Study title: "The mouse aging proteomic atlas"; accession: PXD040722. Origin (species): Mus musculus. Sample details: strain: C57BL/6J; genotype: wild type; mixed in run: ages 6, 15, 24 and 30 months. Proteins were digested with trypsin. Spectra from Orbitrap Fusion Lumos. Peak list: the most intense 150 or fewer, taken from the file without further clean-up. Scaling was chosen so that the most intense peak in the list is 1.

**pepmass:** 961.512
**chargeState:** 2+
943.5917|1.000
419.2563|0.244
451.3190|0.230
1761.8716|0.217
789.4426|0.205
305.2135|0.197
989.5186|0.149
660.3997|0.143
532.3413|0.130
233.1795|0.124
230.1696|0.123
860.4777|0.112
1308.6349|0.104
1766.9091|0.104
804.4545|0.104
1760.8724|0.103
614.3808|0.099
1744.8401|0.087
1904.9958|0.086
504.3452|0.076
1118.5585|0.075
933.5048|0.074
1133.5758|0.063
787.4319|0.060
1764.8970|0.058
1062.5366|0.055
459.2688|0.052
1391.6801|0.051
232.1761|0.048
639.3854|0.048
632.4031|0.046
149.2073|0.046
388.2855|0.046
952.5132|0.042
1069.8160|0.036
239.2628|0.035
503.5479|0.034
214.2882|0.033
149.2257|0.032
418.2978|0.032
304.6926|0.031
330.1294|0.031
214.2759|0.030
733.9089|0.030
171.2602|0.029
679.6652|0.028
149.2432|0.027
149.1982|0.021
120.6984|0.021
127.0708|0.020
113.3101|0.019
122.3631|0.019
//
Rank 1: [TMTpro]-NLQEAEEW[Trp->Kynurenin]YK[TMTpro] [90%]
PTMs: a TMTpro tag on the N-terminus, oxidation to kynurenine on W8 and a TMTpro tag on K10 | Chemical formula: C74[13C]14H134N16[15N]4O27 | Share of listed intensity explained: 45% | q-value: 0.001
Peak assignments:
* 305.2135 = tag ion
* 330.1294 = internal EAE
* 419.2563 = b1+
* 451.3190 = y1+
* 504.3452 = a2+
* 532.3413 = b2+
* 614.3808 = y2+
* 632.4031 = a3+
* 660.3997 = b3+
* 787.4319 = y3-NH3+
* 789.4426 = b4+
* 804.4545 = y3+
* 860.4777 = b5+
* 933.5048 = y4+
* 989.5186 = b6+
* 1062.5366 = y5+
* 1118.5585 = b7+
* 1133.5758 = y6+
* 1308.6349 = b8+